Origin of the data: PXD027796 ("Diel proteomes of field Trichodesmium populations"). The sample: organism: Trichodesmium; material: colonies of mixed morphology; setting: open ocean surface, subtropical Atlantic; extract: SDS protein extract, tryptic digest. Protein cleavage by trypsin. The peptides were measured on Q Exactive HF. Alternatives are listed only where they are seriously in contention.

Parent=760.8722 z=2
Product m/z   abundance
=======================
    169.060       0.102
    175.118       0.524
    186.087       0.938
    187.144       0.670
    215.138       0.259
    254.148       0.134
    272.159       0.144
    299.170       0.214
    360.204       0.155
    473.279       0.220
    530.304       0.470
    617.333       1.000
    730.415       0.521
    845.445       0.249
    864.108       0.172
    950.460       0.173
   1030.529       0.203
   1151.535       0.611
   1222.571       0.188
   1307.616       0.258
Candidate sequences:
* ANLETM(+15.99)DIGSLNAR, confident, 99%
Modifications: oxidation on M6
Elemental formula: C61H105N19O24S
Monoisotopic mass: 1519.7301 Da
Mass error: -0.1 ppm
Cleavages seen: 7 of 13
Observed mass: 1519.730 Da
Annotation:
m/z 169.06: b2-NH3+
m/z 175.12: y1+
m/z 186.09: b2+
m/z 299.17: b3+
m/z 473.28: y4+
m/z 617.33: y6+
m/z 730.42: y7+
m/z 845.45: y8+
m/z 1222.57: y11+